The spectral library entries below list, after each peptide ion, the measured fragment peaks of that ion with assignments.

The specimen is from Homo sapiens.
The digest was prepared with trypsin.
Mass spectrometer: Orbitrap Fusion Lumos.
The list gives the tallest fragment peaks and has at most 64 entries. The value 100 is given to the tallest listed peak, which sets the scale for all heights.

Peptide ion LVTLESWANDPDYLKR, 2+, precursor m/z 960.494
162.266 6
162.282 7
175.118 22 y1
187.143 17 int TL-CO
190.547 6
197.128 10 int TL-H2O
213.159 23 b2
215.139 13 int TL
217.136 16
226.117 16
243.133 9 int LE
245.132 15
296.196 19 b3-H2O
312.155 8
314.207 25 b3
354.215 11
374.175 21
569.312 9
579.361 31 y4
668.178 7
683.337 10
740.404 32
774.387 9
791.441 100 y6
798.877 8
804.402 18
976.508 9
1020.512 21 y8
1024.774 9
1091.545 34 y9
1277.627 25 y10
1364.645 44 y11
1493.700 20 y12
Certainty: 99%

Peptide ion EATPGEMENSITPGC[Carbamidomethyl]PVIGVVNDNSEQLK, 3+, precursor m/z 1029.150
169.133 37 int PV-CO
172.108 9
197.128 23 int PV
260.197 7 y2
284.125 24 b3-H2O
287.118 21
310.214 12 int PVI
315.112 52 int PGC[Carbamidomethyl]
357.162 7 int C[Carbamidomethyl]PV
367.234 11 int PVIG
379.200 7
388.166 9
388.258 8 y3
416.163 8 int TPGC[Carbamidomethyl]
462.235 10
466.298 6
480.246 12
483.239 12
511.235 26 int PGC[Carbamidomethyl]PV
544.210 14 int PGEME
584.290 6
585.254 7 b6
604.339 9 y5
609.307 13
610.308 23
624.320 20 int PGC[Carbamidomethyl]PVI
628.319 7
644.346 8
658.255 16 int PGEMEN
681.347 9
718.376 15 y6
741.404 16
745.287 7
756.911 7
807.373 7
812.441 8
830.365 7
833.403 15 y7
840.359 8
841.354 8
858.369 8
913.457 12 y17 2+
915.421 7
941.404 20
942.396 8
947.448 47 y8
959.414 20
1046.512 54 y9
1141.489 13 b11-H2O
1142.471 10 b11-NH3
1145.585 20 y10
1159.484 9 b11
1185.577 10 y22 2+
1202.607 100 y11
1242.540 17 b12-H2O
1260.547 16 b12
1261.543 17 b12 M+1
1298.669 8 y12-NH3
1315.694 41 y12
1317.682 10
1413.717 10
1414.738 17
1511.810 32 y14
1574.647 7 b15
Certainty: 99%

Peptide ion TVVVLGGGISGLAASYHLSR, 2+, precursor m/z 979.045
159.090 5
160.095 5
171.149 8 int VV-CO
173.128 23 a2
175.118 18 y1
185.091 13
198.086 15
199.143 10 int VV
201.122 40 b2
202.123 6 b2 M+1
255.102 6
256.126 6
288.202 15
300.190 68 b3
366.607 6
395.264 11
399.259 30 b4
413.274 7
431.998 6
466.249 11
494.335 7 b5-H2O
512.289 10 y4
726.397 10
735.415 16
833.417 11 y7
834.434 9
891.418 8
904.454 21 y8
961.461 8
1074.568 24 y10
1075.558 16
1080.063 7
1126.034 24
1127.506 9
1138.555 12
1139.542 14
1161.586 78 y11
1162.049 10
1218.602 9
1274.677 14 y12
1275.641 12
1276.117 8
1286.665 9
1304.138 7
1331.698 12 y13
1374.998 8
1388.730 26 y14
1389.717 26
1445.736 100 y15
1541.787 8 y16-NH3
1558.820 50 y16
1657.885 13 y17
1704.742 8
Certainty: 99%